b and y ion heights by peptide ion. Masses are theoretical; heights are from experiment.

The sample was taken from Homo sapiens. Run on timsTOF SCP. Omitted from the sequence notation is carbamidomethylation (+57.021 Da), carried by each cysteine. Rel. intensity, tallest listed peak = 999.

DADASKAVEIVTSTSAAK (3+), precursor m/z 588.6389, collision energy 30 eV
289.19 258 y3
302.10 500 b3
460.17 297 b5
477.27 585 y5
553.31 211 y11²⁺
564.30 617 y6
588.26 78 b6
659.30 297 b7
665.35 999 y7
758.37 593 b8
764.41 351 y8
824.94 554 y17²⁺
877.50 226 y9
887.41 476 b9
1000.49 281 b10

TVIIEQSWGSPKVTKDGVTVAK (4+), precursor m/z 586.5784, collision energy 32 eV
201.12 468 b2
317.22 405 y3
418.27 567 y4
427.29 189 b4
459.77 846 y9²⁺
517.33 666 y5
573.35 441 y11²⁺
574.36 576 y6
621.87 639 y12²⁺
665.39 207 y13²⁺
684.39 612 b6
689.38 387 y7
693.90 999 y14²⁺
771.42 351 b7
786.94 198 y15²⁺
817.48 594 y8
830.46 441 y16²⁺
894.49 468 y17²⁺
918.53 468 y9
957.50 531 b8
959.01 378 y18²⁺
1015.55 693 y19²⁺
1017.59 459 y10
1242.74 441 y12

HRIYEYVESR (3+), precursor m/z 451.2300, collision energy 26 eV
262.15 755 y2
294.17 395 b2
350.18 328 b5²⁺
391.19 603 y3
407.25 317 b3
431.71 370 b6²⁺
490.26 999 y4
570.31 198 b4
607.81 603 y9²⁺
653.33 250 y5
699.36 380 b5
782.37 312 y6
862.42 307 b6
945.43 109 y7
1058.52 99 y8

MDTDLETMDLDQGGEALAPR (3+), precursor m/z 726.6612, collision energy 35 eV
247.07 609 b2
272.17 553 y2
343.21 456 y3
348.12 343 b3
449.74 253 y9²⁺
456.29 739 y4
463.15 333 b4
507.25 310 y10²⁺
527.33 420 y5
576.23 123 b5
656.37 360 y6
686.83 263 y13²⁺
705.28 413 b6
713.39 260 y7
737.35 153 y14²⁺
770.42 999 y8
806.32 263 b7
858.42 170 y16²⁺
898.47 433 y9
915.93 140 y17²⁺
937.36 113 b8
966.45 180 y18²⁺
1013.50 37 y10
1052.39 156 b9
1126.59 63 y11
1241.61 173 y12

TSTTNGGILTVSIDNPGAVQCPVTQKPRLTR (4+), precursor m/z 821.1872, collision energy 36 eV
290.13 244 b3
321.71 173 y5²⁺
385.75 339 y6²⁺
391.18 289 b4
500.31 388 y8²⁺
505.23 252 b5
545.35 178 y4
562.25 491 b6
598.37 409 y10²⁺
619.27 157 b7
642.40 95 y5
678.38 739 y11²⁺
732.35 277 b8
742.41 495 y12²⁺
770.50 83 y6
791.95 318 y13²⁺
827.46 351 y14²⁺
845.44 37 b9
855.98 999 y15²⁺
898.56 54 y7
904.50 793 y16²⁺
946.48 194 b10
961.52 388 y17²⁺
999.61 285 y8
1019.04 376 y18²⁺
1045.55 194 b11
1075.58 223 y19²⁺
1119.09 178 y20²⁺
1132.58 244 b12
1168.63 91 y21²⁺
1219.15 95 y22²⁺
1245.67 99 b13

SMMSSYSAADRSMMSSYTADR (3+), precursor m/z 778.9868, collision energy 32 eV
219.08 783 b2
350.12 999 b3
462.23 519 y4
625.29 294 y5
637.76 627 b12²⁺
652.79 411 y11²⁺
687.25 744 b6
774.28 666 b7
781.34 598 y14²⁺
799.36 490 y7
824.86 509 y15²⁺
930.40 108 y8
993.42 509 y18²⁺
1058.94 666 y19²⁺

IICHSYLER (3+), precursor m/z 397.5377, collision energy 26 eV
402.70 534 y6²⁺
417.25 583 y3
482.72 752 y7²⁺
539.26 811 y8²⁺
580.31 752 y4
667.34 999 y5
804.40 554 y6
964.43 336 y7

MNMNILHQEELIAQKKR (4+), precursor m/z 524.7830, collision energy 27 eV
246.09 384 b2
303.21 384 y2
315.71 186 y5²⁺
431.31 621 y3
491.17 544 b4
493.31 333 y8²⁺
556.25 544 b9²⁺
557.83 397 y9²⁺
559.37 608 y4
604.26 397 b5
621.86 941 y10²⁺
630.40 999 y5
690.39 448 y11²⁺
733.86 250 b12²⁺
743.49 243 y6
746.93 500 y12²⁺
803.48 352 y13²⁺
856.57 122 y7
860.50 58 y14²⁺
985.62 58 y8
1114.66 397 y9
1242.72 115 y10